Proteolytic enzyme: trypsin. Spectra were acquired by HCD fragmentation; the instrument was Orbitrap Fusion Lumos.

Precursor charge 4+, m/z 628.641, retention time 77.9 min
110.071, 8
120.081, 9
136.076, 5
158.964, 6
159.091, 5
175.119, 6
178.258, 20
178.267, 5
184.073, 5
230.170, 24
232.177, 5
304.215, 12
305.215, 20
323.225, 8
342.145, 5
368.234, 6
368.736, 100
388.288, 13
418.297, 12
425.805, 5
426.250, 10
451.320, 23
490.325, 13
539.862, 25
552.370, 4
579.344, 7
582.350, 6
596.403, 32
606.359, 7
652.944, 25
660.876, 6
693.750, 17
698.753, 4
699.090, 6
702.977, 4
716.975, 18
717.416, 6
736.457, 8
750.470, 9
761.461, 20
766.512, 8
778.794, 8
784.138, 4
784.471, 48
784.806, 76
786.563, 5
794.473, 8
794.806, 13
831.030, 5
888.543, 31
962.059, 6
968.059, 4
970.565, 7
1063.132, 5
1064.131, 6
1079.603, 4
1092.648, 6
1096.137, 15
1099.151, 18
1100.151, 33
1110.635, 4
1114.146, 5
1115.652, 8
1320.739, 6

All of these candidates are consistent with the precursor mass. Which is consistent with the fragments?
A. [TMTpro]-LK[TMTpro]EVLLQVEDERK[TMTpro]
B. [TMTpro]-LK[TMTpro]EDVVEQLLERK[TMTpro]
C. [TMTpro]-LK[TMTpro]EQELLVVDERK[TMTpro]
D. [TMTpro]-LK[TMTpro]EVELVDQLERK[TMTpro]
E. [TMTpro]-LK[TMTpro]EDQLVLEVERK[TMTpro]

Result: A, [TMTpro]-LK[TMTpro]EVLLQVEDERK[TMTpro].

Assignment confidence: near certain
Fragment matches: 304.22 (y2++); 305.22 (cleaved tag); 368.74 (y3++); 418.30 (b1); 425.81 (b2++); 426.25 (y4++); 451.32 (y1); 490.33 (b3++); 539.86 (b4++); 596.40 (b5++); 652.94 (b6++); 660.88 (y8++); 698.75 (y12+++); 699.09 (y12+++ iso1); 716.98 (b7++); 717.42 (y9++); 766.51 (b8++); 831.03 (b9++); 888.54 (b10++); 1079.60 (y6); 1320.74 (y8)